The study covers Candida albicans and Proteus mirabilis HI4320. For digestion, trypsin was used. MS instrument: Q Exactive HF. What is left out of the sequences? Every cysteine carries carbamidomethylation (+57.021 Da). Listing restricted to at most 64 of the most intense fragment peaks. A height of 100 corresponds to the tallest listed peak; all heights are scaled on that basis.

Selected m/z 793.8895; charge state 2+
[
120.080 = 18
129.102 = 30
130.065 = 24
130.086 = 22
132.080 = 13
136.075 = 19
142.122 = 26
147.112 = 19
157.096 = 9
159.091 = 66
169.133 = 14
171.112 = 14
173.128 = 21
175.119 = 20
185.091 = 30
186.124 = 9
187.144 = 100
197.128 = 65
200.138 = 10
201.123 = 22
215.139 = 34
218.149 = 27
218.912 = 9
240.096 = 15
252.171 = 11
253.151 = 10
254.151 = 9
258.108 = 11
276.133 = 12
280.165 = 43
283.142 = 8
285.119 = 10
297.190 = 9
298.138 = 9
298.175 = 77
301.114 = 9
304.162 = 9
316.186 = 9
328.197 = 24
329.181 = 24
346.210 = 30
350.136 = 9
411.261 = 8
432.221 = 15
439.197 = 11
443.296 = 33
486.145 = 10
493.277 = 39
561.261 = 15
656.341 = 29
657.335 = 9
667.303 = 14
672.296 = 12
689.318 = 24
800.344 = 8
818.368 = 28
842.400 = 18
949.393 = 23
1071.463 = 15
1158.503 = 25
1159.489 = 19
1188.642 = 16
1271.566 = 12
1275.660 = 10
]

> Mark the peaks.
120.080 immonium F, 129.102 y1-H2O, 130.086 y1-NH3, 136.075 immonium Y, 147.112 y1, 187.144 a2, 197.128 b2-H2O, 200.138 y2-H2O, 201.123 y2-NH3, 215.139 b2, 218.149 y2, 276.133 int. FQ, 298.175 b3-H2O, 301.114 int. NGE, 316.186 b3, 328.197 y3-H2O, 329.181 y3-NH3, 346.210 y3, 350.136 int. GEY, 411.261 b4-H2O, 439.197 int. YFQ, 493.277 y4, 656.341 y5, 842.400 y7, 1071.463 y9, 1158.503 y10

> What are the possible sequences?
ITTLSDNGEYFQAK, 99%
Likely also present: IGETHEGSATM(ox)DWMEQEQER (3+, m/z 794.00): 171.112 b2, 175.119 y1, 304.162 y2, 432.221 y3, 561.261 y4, 667.303 b6, 689.318 y5, 818.368 y6